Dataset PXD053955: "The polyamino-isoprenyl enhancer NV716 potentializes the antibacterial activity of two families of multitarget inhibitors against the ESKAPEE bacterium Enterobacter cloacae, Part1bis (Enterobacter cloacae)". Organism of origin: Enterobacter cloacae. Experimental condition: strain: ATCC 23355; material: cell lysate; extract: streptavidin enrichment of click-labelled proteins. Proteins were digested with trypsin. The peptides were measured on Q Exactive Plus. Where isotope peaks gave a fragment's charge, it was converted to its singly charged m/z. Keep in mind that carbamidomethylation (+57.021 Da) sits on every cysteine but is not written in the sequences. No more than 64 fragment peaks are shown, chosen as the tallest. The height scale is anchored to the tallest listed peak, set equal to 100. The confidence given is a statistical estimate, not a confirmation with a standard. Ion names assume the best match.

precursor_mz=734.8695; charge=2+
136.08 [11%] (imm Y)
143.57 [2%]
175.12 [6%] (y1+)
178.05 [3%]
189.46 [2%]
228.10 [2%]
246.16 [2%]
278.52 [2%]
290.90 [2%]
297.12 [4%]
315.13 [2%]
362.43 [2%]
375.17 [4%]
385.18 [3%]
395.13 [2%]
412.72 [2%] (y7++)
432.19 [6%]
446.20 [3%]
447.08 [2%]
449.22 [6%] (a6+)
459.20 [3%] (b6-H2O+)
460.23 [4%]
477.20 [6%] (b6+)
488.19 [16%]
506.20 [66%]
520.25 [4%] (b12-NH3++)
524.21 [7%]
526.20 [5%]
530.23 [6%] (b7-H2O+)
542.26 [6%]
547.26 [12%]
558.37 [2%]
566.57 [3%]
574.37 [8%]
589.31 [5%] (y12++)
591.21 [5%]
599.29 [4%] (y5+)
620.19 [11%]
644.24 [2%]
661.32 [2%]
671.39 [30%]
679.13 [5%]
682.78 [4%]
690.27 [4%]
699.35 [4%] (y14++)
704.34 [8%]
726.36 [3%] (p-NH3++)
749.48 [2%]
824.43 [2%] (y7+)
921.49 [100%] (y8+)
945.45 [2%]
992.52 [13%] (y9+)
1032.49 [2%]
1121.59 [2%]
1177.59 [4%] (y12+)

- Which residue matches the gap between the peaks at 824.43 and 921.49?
  Gap: 97.06 | Match: proline (P) | Residue mass: 97.05

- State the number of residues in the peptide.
  Its length is 15 residues.

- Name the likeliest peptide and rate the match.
  AGYGGAAPPKGETHR (99%)

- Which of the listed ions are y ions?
  y1, y5, y7, y8, y9, y12 and y14.

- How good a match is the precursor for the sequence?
  m/z (calc) = 734.8682; error = +1.8 ppm.

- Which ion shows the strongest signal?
  At m/z 921.49 the ion is y8+, which denotes the last 8 residues (PPKGETHR), charge 1+.